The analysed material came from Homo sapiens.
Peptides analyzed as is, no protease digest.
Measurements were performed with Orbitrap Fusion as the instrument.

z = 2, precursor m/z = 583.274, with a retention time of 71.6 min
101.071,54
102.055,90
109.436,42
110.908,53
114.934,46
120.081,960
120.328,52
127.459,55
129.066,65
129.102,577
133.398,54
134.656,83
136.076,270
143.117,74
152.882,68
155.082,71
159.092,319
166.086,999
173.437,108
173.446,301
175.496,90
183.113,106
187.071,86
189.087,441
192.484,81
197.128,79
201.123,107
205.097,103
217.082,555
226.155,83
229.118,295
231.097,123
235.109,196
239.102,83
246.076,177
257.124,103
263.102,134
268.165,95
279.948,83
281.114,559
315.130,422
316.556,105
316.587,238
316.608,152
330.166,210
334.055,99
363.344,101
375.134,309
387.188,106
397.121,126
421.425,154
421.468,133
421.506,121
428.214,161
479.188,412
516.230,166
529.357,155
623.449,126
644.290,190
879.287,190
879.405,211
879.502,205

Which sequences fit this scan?
* SEIGEQQLDF (prob. 0.99)

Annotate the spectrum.
101.07: immonium Q, 102.06: immonium E, 120.08: immonium F, 166.09: y1, 189.09: a2, 217.08: b2, 263.10: y2-H2O, 281.11: y2, 315.13: internal GEQ, 330.17: b3, 387.19: b4, 428.21: internal IGEQ, 516.23: b5, 644.29: b6

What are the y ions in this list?
y1 and y2.

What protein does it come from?
DNA-binding protein RFX7 (RFX7, Q2KHR2), residues 1337 to 1346.

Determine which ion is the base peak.
mz=166.086; ion=y1; description=the last residue (F), charge 1+